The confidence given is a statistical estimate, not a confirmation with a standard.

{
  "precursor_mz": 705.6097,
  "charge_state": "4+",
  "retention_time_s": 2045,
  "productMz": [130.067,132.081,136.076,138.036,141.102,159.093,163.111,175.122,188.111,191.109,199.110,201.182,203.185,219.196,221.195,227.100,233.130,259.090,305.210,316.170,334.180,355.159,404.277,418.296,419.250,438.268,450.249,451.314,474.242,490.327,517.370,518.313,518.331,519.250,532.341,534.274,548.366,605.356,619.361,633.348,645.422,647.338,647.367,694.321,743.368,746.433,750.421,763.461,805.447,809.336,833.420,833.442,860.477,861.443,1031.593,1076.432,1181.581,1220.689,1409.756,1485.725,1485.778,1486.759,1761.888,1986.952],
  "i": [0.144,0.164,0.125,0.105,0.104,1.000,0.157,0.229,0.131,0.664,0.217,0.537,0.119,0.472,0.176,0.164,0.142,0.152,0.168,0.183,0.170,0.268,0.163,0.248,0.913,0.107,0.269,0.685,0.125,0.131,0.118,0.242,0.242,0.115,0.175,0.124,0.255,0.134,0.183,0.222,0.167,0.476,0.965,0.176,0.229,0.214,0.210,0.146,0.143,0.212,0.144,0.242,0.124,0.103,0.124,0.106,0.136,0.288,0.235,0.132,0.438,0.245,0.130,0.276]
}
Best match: [+304.2054]-NVEWPEQFPFK[+304.2054]DEDFQR, confident, 99%
PTMs: an iTRAQ 8-plex tag on the N-terminus and an iTRAQ 8-plex tag on K11
Chemical formula: C116[13C]14H187N31[15N]2O37
Calculated mass: 2818.4176 Da
Mass error: -2.8 ppm
Matched intensity: 35%
Backbone bonds with an ion: 9 of 16
Precursor neutral mass: 2818.410 Da
Order not shown by the fragments: P5-F8, P9-K11, E13-D14, F15-Q16
Ion assignments:
159.093,immonium W
647.367,b3+
419.250,b1+
1485.778,y9+
1986.952,y13+
450.249,y3+
355.159,PEQ internal
833.442,b4+
518.331,b2+
175.122,y1+
809.336,y6+
619.361,a3+
694.321,y5+
490.327,a2+

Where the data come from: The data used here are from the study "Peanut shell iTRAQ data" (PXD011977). The biological source of the sample is Arachis hypogaea. Experimental condition: run type: fraction series; material: shell; extract: high-pH reversed-phase peptide fraction; itraq channels: mixed treatment conditions. Enzyme: trypsin. Mass spectrometer used: TripleTOF 5600.